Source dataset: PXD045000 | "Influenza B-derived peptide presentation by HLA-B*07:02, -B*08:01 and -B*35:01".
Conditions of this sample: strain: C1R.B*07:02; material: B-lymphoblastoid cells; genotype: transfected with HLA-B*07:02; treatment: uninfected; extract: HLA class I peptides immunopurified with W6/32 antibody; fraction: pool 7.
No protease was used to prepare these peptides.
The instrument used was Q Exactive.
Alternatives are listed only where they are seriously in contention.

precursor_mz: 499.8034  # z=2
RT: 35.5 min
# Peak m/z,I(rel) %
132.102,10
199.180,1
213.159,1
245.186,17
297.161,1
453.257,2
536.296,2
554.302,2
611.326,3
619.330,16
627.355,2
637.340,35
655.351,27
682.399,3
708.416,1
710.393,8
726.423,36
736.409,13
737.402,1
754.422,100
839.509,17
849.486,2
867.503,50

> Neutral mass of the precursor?
In daltons, 997.592, from (m/z − 1.00728) × 2.

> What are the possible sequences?
* RPAQTTVLI: 99%

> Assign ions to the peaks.
b7 = 754.42, b8 = 867.50, a7 = 726.42, b6-H2O = 637.34, b6 = 655.35, y2 = 245.19, a8 = 839.51, b7-H2O = 736.41, y1 = 132.10, b4 = 453.26, b5 = 554.30, b5-H2O = 536.30, a6 = 627.36, b8-H2O = 849.49, int VL = 213.16

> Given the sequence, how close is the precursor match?
Calculated m/z: 499.8033; error: +0.2 ppm.

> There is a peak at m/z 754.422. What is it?
The peak at m/z 754.422 comes from b7, that is, the first 7 residues (RPAQTTV), charge 1+.